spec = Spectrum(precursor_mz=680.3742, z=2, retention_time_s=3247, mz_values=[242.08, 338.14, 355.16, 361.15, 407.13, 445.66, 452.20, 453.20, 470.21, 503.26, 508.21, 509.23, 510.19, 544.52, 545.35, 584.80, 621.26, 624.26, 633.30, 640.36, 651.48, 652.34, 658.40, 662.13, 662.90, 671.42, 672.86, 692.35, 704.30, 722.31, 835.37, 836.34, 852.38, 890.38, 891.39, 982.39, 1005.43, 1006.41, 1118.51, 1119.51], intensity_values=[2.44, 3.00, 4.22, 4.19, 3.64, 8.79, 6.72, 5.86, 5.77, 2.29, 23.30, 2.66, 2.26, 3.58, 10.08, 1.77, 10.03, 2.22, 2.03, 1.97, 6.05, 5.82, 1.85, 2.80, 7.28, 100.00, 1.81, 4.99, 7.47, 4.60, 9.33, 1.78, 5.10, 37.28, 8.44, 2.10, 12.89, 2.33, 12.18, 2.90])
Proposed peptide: QLLDPTAIFWR (confidence 99%)
Formula: C65H98N16O16; Error: -0.6 ppm; Backbone bonds with an ion: 7 of 10; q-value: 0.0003; Residues the ladder does not order: Q1-L2, P5-T6, W10-R11
Annotated peaks: {"242.08": "b2", "338.14": "b3-NH3", "355.16": "b3", "361.15": "y2", "445.66": "y7^2", "452.20": "b4-H2O", "470.21": "b4", "503.26": "y8^2", "508.21": "y3", "509.23": "y3 iso1", "621.26": "y4", "671.42": "p-H2O^2", "692.35": "y5", "722.31": "b7-NH3", "835.37": "b8-NH3", "836.34": "b8-NH3 iso1", "852.38": "b8", "890.38": "y7", "891.39": "y7 iso1", "982.39": "b9-NH3", "1005.43": "y8", "1006.41": "y8 iso1", "1118.51": "y9", "1119.51": "y9 iso1"}

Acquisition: The sample: run type: standard; material: synthetic tryptic peptide pool. Fragmentation by CID; spectra measured on Orbitrap Fusion ETD. Fragments were measured at unit resolution, so match them within 0.5 m/z. These are synthetic peptides, not a digest.